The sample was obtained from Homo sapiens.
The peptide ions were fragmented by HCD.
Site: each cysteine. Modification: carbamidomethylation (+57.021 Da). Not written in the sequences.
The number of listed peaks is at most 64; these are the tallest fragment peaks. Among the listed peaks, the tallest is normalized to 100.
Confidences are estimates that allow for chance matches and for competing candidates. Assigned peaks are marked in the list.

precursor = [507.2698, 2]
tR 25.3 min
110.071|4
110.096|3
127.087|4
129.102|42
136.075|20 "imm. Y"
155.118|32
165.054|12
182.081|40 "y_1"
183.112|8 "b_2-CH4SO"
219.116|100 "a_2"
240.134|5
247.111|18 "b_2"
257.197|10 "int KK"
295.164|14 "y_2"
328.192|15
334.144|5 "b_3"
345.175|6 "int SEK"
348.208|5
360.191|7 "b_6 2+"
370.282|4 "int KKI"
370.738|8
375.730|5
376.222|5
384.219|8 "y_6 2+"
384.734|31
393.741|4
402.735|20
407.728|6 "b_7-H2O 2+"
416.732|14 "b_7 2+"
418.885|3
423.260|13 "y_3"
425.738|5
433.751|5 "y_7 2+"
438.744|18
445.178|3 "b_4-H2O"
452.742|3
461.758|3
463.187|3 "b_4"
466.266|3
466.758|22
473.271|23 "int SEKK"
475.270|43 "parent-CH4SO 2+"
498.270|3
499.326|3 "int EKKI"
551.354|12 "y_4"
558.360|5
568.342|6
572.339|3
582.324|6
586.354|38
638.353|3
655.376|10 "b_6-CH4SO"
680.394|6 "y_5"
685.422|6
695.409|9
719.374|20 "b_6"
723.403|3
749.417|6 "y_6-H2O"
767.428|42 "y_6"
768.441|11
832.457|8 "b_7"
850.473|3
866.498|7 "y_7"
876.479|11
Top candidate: M[Oxidation]VSEKKIY
Confidence in the match: 99%
PTMs: oxidation on M1
Molecular formula: C45H76N10O14S
Calculated mass: 1012.5263 Da
Cleavages seen: 7 of 7
Protein's organism: Homo sapiens
Measured neutral mass: 1012.525 Da
Stretches of unproven order: none